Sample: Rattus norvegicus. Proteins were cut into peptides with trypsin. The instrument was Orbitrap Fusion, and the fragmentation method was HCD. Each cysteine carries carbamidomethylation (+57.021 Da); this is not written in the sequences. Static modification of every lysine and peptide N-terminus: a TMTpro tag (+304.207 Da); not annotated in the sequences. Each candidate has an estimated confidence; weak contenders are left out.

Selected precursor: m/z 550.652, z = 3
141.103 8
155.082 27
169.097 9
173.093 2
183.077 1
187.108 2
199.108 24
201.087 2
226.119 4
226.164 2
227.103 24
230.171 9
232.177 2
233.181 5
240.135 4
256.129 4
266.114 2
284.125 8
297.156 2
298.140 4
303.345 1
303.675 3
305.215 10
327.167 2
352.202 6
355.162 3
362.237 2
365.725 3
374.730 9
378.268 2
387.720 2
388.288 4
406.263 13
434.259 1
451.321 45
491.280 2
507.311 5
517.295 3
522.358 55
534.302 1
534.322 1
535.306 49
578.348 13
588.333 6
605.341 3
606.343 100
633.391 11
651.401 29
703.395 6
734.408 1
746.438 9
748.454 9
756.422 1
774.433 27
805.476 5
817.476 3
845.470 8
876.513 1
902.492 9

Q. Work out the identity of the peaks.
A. 451.321: y1, 226.164: y1++, 522.358: y2, 651.401: y3, 748.454: y4, 374.730: y4++, 805.476: y5, 876.513: y6, 406.263: b1, 535.306: b2, 606.343: b3, 703.395: b4, 774.433: b5, 845.470: b6, 902.492: b7, 633.391: y3-H2O, 365.725: y4-H2O++, 517.295: b2-H2O, 588.333: b3-H2O, 756.422: b5-H2O, 378.268: a1, 507.311: a2, 578.348: a3, 746.438: a5, 817.476: a6, 141.103: internal AP-CO, 155.082: internal GP, 169.097: internal AP, 173.093: internal EA-CO, 183.077: internal EA-H2O, 199.108: internal PE-CO, 201.087: internal EA, 226.119: internal AGP, 227.103: internal PE, 240.135: internal APA, 266.114: internal GPE-H2O, 284.125: internal GPE, 297.156: internal PAAG, 298.140: internal EAP, 355.162: internal AGPE, 305.215: intact tag

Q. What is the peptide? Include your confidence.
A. TEAPAAGPEAK
P(correct): 99%